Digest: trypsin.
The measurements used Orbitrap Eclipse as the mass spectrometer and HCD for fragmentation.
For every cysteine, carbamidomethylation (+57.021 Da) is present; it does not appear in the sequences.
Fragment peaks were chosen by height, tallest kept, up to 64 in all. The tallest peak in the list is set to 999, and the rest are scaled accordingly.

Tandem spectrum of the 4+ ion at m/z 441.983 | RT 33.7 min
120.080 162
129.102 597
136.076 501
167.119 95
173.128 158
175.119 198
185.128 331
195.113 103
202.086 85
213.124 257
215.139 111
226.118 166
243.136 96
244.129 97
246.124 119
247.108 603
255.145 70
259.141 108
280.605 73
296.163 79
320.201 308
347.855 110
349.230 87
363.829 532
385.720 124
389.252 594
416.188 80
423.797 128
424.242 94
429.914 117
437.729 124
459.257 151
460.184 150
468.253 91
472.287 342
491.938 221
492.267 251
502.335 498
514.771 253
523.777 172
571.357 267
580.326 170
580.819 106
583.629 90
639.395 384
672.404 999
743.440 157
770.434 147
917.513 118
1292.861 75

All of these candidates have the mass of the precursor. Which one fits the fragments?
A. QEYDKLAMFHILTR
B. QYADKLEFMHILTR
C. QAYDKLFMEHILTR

B.

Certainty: very high
Peaks accounted for: 120.080 -> immonium F; 136.076 -> immonium Y; 175.119 -> y1; 215.139 -> internal LT; 243.136 -> internal LE; 244.129 -> internal DK; 259.141 -> y2-NH3; 320.201 -> y5^2+; 385.720 -> y6^2+; 389.252 -> y3; 429.914 -> y10^3+; 437.729 -> prec-NH3^4+; 459.257 -> y7^2+; 460.184 -> b4-H2O; 468.253 -> y11^3+; 491.938 -> y12^3+; 502.335 -> y4; 514.771 -> y8-H2O^2+; 523.777 -> y8^2+; 580.326 -> y9^2+; 639.395 -> y5; 770.434 -> y6; 917.513 -> y7